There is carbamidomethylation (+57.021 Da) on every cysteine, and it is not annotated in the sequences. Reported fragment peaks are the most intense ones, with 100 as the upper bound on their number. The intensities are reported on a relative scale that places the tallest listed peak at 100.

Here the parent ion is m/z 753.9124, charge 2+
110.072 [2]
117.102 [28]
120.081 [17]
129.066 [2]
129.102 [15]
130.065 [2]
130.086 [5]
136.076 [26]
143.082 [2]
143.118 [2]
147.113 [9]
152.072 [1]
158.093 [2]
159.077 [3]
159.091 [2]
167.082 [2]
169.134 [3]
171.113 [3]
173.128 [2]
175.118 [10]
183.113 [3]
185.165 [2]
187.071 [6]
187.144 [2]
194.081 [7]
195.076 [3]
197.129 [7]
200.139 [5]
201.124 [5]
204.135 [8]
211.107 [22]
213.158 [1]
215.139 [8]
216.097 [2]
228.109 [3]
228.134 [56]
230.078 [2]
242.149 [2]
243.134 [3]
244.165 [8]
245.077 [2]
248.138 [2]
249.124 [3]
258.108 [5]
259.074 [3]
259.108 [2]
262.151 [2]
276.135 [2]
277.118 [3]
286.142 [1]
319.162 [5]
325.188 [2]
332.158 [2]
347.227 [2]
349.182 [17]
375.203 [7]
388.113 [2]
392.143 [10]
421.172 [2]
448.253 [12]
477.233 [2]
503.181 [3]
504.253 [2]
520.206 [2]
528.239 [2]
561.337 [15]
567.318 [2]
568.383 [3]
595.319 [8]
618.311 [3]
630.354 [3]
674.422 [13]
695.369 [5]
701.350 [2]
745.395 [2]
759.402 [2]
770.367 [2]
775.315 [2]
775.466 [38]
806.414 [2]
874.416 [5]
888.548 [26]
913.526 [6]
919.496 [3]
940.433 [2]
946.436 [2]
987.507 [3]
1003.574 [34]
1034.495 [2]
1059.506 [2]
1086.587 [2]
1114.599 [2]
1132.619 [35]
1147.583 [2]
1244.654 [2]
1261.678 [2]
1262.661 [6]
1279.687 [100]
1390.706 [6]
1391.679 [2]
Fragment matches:
y1	175.118
y2	262.151
y3	349.182
y4	448.253
y5	561.337
y6	674.422
y7	775.466
y8	888.548
y9	1003.574
y10	1132.619
y11	1279.687
b2	228.134
b3	375.203
b4	504.253
y1-NH3	158.093
y3-NH3	332.158
y10-H2O	1114.599
y11-H2O	1261.678
y11-NH3	1262.661
y12-NH3	1390.706
y12-H2O 2+	695.369
b2-NH3	211.107
a2	200.139
parent-NH3 2+	745.395
internal LV-CO	185.165
internal IT-CO	187.144
internal IT-H2O	197.129
internal LV	213.158
internal IT	215.139
internal ED	245.077
internal QF-CO	248.138
internal FE-CO	249.124
internal FE-H2O	259.108
internal QF	276.135
internal FE	277.118
internal FED	392.143
internal QFED	520.206
imm(F)	120.081
Putative peptide: VQFEDITLLVSSR, probability 0.99
PTMs: none | Monoisotopic mass: 1505.8090 Da | Protein's organism: Streptococcus mutans | Precursor neutral mass: 1505.810 Da | Order not shown by the fragments: V1-Q2

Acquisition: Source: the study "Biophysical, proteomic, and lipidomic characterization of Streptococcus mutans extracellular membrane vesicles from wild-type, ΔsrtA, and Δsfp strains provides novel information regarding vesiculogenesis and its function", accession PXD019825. The specimen is from Streptococcus mutans serotype C. Digestion enzyme: trypsin. Recorded on Q Exactive HF.